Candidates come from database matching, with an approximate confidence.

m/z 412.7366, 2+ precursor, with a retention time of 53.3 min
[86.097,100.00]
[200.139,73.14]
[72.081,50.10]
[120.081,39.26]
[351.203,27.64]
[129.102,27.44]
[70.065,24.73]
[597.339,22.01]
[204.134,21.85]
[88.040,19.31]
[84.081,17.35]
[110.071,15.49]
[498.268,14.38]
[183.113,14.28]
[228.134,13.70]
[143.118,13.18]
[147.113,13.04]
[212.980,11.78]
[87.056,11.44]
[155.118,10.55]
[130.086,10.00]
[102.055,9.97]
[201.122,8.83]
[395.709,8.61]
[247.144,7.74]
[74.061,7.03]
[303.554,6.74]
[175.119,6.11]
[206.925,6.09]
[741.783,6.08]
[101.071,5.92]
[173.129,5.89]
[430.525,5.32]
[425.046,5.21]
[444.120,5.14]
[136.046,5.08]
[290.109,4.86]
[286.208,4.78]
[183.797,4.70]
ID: NIVFFGK (prob. 0.99)
Modified residues: none | Formula: C41H61N9O9 | Matched intensity: 68% | Bonds covered: 5 of 6 | Protein's organism: Bos taurus
What each peak is: immonium V at 72.081; immonium K-17 at 84.081; immonium L/I at 86.097; a1 at 87.056; immonium F at 120.081; y1-18 at 129.102; y1-17 at 130.086; y1 at 147.113; a2 at 200.139; y2 at 204.134; b2 at 228.134; VF internal at 247.144; y3 at 351.203; y4 at 498.268; y5 at 597.339

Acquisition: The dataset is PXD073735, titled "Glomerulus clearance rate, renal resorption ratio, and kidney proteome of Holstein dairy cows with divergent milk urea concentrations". This one is from Bos taurus. Recorded for this sample: strain: German Holstein; material: kidney cortex and medulla; medium: total mixed ration, 15% crude protein. Proteins were subjected to digestion with trypsin. MS/MS acquired on Q Exactive HF.